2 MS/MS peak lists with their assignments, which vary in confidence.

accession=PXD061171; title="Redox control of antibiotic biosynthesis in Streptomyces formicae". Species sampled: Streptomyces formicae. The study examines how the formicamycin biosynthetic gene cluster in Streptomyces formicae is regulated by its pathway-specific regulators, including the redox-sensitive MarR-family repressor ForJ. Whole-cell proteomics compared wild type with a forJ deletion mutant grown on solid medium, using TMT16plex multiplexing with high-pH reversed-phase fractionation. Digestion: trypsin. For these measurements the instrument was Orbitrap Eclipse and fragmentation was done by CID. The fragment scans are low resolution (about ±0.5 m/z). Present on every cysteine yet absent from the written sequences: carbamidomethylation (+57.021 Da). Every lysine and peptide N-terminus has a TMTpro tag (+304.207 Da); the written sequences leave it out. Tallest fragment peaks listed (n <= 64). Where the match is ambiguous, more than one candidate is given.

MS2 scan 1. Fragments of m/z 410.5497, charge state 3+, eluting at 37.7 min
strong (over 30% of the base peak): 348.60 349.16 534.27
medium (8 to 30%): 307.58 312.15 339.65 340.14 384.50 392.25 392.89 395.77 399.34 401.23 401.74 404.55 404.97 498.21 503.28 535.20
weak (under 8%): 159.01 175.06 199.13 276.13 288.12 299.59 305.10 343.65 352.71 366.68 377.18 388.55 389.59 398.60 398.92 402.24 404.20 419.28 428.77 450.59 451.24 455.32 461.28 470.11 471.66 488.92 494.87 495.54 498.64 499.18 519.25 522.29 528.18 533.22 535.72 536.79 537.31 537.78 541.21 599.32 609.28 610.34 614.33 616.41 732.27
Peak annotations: y1 +R (175.06) | y2 +H (312.15) | y3 +W (498.21) | y4 +T (599.32) | y5²⁺ +P (348.60) | b1 +N (419.28) | b2 +D (534.27) | b4 +PT (732.27) | y5-H2O²⁺ (339.65) | b3-NH3 (614.33) | prec-H2O³⁺ (404.55) | immonium W (159.01) | b2 13C (535.20)
Possible sequences:
- NDPTWHR - 99%
Modified residues: only the fixed ones
Elemental formula: C48[13C]7H81N15[15N]2O15
Precursor error: -0.1 ppm
Share of listed intensity explained: 50%
Backbone bonds with an ion: 6 of 6
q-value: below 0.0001
Residues whose order the peaks leave open: none

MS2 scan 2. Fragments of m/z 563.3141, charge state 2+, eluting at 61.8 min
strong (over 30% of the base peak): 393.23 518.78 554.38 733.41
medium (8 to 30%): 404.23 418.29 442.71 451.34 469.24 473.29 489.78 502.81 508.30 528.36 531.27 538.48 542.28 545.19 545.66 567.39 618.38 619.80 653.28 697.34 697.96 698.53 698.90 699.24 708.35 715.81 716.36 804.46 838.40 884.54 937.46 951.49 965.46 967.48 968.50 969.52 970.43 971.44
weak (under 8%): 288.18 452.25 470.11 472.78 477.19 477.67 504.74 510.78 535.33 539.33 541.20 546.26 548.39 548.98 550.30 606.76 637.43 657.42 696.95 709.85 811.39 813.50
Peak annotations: y3 +AFR (393.23) | y4 +D (508.30) | y5 +E (637.43) | y6 +A (708.35) | b1 +I (418.29) | b3 +AE (618.38) | b4 +D (733.41) | b5 +A (804.46) | b6 +F (951.49) | prec-H2O²⁺ (554.38)
Possible sequences:
- IAEDAFR - 70%
- LAEDFAR - 25%
The evidence is split between these peptides.